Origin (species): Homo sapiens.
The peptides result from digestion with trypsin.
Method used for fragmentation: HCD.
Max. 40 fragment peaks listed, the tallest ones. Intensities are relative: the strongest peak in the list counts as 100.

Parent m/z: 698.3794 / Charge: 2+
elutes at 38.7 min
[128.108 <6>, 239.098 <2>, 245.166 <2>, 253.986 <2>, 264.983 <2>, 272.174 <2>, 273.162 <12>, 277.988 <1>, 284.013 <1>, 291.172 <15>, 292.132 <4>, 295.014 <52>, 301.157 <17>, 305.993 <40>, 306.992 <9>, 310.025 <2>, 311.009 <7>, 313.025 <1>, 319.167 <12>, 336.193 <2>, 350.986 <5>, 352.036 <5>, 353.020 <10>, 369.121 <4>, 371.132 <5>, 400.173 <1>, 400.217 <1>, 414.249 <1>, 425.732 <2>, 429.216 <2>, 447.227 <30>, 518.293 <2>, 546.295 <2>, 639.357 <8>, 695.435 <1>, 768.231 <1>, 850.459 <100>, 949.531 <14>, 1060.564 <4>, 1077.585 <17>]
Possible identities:
1. (+42.01)-LYQVPNPQAAPR: firm, 99%
PTMs: acetylation on the N-terminus
Elemental formula: C63H98N18O18
Precursor error: +9.7 ppm
Share of listed intensity explained: 58%
Measured neutral mass: 1394.744 Da
Order not shown by the fragments: L1-Y2, P5-N6, P7-Q8, P11-R12
Explained peaks:
m/z 272.174: y2
m/z 414.249: y4
m/z 639.357: y6
m/z 850.459: y8
m/z 425.732: y8^2
m/z 949.531: y9
m/z 1077.585: y10
m/z 319.167: b2
m/z 447.227: b3
m/z 546.295: b4
m/z 1060.564: y10-NH3
m/z 301.157: b2-H2O
m/z 429.216: b3-H2O
m/z 128.108: a1
m/z 291.172: a2
m/z 292.132: int. YQ